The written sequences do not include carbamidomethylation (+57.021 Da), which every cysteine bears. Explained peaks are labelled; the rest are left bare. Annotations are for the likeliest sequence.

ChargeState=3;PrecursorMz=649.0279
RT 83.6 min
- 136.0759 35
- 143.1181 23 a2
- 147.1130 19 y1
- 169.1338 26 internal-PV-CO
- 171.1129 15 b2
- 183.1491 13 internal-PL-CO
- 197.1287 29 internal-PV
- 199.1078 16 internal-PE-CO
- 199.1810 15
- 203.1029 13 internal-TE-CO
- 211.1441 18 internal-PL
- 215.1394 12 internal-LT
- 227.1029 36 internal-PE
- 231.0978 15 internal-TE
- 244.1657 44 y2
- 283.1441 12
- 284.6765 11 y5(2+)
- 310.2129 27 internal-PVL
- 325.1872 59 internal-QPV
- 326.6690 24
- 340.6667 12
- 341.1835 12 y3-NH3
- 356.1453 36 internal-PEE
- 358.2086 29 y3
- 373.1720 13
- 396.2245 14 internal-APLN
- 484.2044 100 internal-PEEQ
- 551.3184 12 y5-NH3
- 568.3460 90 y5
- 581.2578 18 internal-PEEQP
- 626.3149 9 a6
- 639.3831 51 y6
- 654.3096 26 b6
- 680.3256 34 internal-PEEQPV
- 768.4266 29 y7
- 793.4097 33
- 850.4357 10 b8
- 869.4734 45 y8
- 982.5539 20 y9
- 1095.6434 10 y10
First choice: VAPEEQPVLLTEAPLNPK
Match confidence: near certain, 99%
Lower-ranked matches: -
Mods: none
Formula: C88H145N21O28
Calculated monoisotopic mass: 1944.0568 Da
Error: +2.6 ppm
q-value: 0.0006
Neutral mass: 1944.062 Da
Order not fixed by the main ion series: V1-A2, P3-Q6, P7-V8, P14-L15

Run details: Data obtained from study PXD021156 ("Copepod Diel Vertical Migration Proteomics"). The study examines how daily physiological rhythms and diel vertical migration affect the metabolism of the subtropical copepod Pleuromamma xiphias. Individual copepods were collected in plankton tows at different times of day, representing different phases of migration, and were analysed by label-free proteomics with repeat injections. Recorded for this sample: organism: Pleuromamma xiphias; material: whole body (single copepod); setting: open ocean, subtropical Atlantic, plankton tow. Enzyme: trypsin. MS2 spectra: HCD, acquired on Q Exactive.